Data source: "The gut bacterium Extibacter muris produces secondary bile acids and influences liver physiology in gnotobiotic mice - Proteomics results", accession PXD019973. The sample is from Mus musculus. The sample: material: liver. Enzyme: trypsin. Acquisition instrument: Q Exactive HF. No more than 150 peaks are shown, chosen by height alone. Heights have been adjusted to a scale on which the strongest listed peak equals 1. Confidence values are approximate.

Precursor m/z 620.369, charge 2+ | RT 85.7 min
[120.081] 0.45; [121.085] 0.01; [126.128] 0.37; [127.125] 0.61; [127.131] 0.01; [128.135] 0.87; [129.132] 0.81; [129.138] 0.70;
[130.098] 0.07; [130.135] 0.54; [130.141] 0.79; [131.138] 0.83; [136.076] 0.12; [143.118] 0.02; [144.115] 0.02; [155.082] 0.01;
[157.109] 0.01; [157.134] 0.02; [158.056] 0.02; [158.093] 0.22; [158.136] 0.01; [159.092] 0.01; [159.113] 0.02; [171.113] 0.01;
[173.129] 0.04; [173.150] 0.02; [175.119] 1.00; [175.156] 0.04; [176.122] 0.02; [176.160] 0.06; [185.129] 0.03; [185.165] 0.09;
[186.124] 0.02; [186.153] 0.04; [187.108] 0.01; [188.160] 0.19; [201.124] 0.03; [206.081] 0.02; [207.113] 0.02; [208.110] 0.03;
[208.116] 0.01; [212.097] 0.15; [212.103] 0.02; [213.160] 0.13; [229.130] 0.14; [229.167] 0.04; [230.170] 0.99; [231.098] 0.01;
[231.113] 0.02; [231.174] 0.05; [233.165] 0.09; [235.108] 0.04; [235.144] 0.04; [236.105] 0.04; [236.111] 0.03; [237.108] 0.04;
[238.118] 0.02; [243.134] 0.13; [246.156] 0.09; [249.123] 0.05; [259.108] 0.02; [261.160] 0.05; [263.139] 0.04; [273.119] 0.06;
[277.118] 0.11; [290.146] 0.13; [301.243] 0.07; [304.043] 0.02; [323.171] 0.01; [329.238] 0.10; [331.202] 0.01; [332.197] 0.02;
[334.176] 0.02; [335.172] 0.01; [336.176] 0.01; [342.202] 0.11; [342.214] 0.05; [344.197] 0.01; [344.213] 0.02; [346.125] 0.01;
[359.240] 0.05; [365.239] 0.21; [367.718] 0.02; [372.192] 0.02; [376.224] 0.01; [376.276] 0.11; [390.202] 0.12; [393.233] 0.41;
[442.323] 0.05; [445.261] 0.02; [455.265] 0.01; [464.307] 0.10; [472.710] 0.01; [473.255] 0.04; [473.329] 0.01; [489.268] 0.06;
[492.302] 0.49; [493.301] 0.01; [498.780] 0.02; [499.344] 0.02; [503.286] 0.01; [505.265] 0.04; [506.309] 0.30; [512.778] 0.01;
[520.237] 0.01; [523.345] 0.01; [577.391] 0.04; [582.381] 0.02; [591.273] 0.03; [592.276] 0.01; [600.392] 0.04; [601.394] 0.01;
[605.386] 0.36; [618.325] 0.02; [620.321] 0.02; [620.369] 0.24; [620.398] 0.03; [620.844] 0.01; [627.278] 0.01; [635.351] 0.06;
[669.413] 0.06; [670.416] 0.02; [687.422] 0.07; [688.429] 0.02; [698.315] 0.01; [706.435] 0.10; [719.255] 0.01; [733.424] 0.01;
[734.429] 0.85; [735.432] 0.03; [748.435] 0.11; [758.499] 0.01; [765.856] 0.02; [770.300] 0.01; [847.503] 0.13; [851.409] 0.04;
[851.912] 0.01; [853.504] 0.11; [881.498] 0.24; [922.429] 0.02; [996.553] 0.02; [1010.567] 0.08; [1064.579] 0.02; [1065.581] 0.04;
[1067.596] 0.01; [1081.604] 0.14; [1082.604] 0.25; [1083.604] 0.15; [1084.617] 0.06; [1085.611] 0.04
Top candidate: [TMT6plex]-YVIEFIAR (99%)
Modified residues: a TMT 6/10/11-plex tag on the N-terminus; Molecular formula: C57[13C]4H95N12[15N]O14; Calculated monoisotopic mass: 1238.7226 Da; Backbone bonds with an ion: 7 of 7; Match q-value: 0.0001; Neutral mass: 1238.723 Da
Assigned peaks:
* 120.081 = imm(F)
* 121.085 = imm(F) iso1
* 126.128 = reporter
* 127.125 = reporter
* 127.131 = reporter
* 128.135 = reporter
* 129.132 = reporter
* 129.138 = reporter
* 130.135 = reporter
* 130.141 = reporter
* 131.138 = reporter
* 136.076 = imm(Y)
* 157.109 = y1-H2O
* 157.134 = int. IA-CO
* 158.093 = y1-NH3
* 175.119 = y1
* 176.122 = y1 iso1
* 185.129 = int. IA
* 185.165 = int. VI-CO
* 213.160 = int. VI
* 229.130 = y2-NH3
* 230.170 = whole tag
* 231.174 = whole tag iso1
* 233.165 = int. FI-CO
* 243.134 = int. IE
* 246.156 = y2
* 249.123 = int. EF-CO
* 259.108 = int. EF-H2O
* 261.160 = int. FI
* 277.118 = int. EF
* 332.197 = int. FIA
* 342.202 = int. VIE
* 342.214 = y3-NH3
* 359.240 = y3
* 365.239 = a1
* 372.192 = int. IEF-H2O
* 390.202 = int. IEF
* 393.233 = b1
* 464.307 = a2
* 489.268 = int. VIEF
* 492.302 = b2
* 493.301 = b2 iso1
* 503.286 = int. IEFI
* 506.309 = y4
* 577.391 = a3
* 605.386 = b3
* 618.325 = y5-NH3
* 620.369 = p 2+
* 635.351 = y5
* 706.435 = a4
* 734.429 = b4
* 735.432 = b4 iso1
* 748.435 = y6
* 847.503 = y7
* 853.504 = a5
* 881.498 = b5